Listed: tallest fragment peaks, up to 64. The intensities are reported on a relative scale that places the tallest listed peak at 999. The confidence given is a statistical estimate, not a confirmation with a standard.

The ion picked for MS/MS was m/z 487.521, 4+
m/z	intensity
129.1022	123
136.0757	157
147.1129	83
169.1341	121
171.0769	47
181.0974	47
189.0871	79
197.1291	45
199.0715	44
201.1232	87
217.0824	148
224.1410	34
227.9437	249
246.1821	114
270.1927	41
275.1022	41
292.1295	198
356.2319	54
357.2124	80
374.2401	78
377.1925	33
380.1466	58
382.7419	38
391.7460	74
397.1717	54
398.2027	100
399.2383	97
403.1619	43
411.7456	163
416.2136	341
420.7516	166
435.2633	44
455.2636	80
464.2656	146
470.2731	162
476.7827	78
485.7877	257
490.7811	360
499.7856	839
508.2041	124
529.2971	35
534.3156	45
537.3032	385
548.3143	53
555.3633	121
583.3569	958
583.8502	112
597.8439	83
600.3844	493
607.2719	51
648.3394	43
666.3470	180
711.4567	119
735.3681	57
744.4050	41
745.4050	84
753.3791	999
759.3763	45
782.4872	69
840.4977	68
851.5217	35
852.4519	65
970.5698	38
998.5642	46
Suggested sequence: RLEALKESAPVSEYQVK [very strong]
Theoretical neutral mass: 1946.0473 Da; Cleavages seen: 15 of 16; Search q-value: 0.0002
Ion assignments:
129.1022	123	y1-H2O
136.0757	157	immonium Y
147.1129	83	y1
169.1341	121	int(PV-CO)
171.0769	47	?
181.0974	47	?
189.0871	79	int(ES-CO)
197.1291	45	int(PV)
199.0715	44	int(ES-H2O)
201.1232	87	?
217.0824	148	int(ES)
224.1410	34	?
227.9437	249	?
246.1821	114	y2
270.1927	41	b2
275.1022	41	?
292.1295	198	int(YQ)
356.2319	54	b6(2+)
357.2124	80	y3-NH3
374.2401	78	y3
377.1925	33	y6(2+)
380.1466	58	int(SEY)
382.7419	38	?
391.7460	74	?
397.1717	54	?
398.2027	100	?
399.2383	97	b3
403.1619	43	?
411.7456	163	b7-H2O(2+)
416.2136	341	int(KESA)
420.7516	166	b7(2+)
435.2633	44	?
455.2636	80	b8-H2O(2+)
464.2656	146	b8(2+)
470.2731	162	b4
476.7827	78	?
485.7877	257	?
490.7811	360	b9-H2O(2+)
499.7856	839	b9(2+)
508.2041	124	int(SEYQ)
529.2971	35	?
534.3156	45	?
537.3032	385	y4
548.3143	53	b10(2+)
555.3633	121	a5
583.3569	958	b5
583.8502	112	?
597.8439	83	b11(2+)
600.3844	493	?
607.2719	51	?
648.3394	43	y5-H2O
666.3470	180	y5
711.4567	119	b6
735.3681	57	y6-H2O
744.4050	41	?
745.4050	84	?
753.3791	999	y6
759.3763	45	?
782.4872	69	?
840.4977	68	b7
851.5217	35	?
852.4519	65	y7
970.5698	38	a9
998.5642	46	b9

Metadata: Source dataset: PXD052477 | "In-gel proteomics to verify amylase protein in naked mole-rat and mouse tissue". Species in the dataset: Mus musculus and Heterocephalus glaber. Recorded for this sample: extract: in-gel tryptic digest. The proteins were cleaved with trypsin. Fragmentation: HCD; instrument: Orbitrap Exploris 480.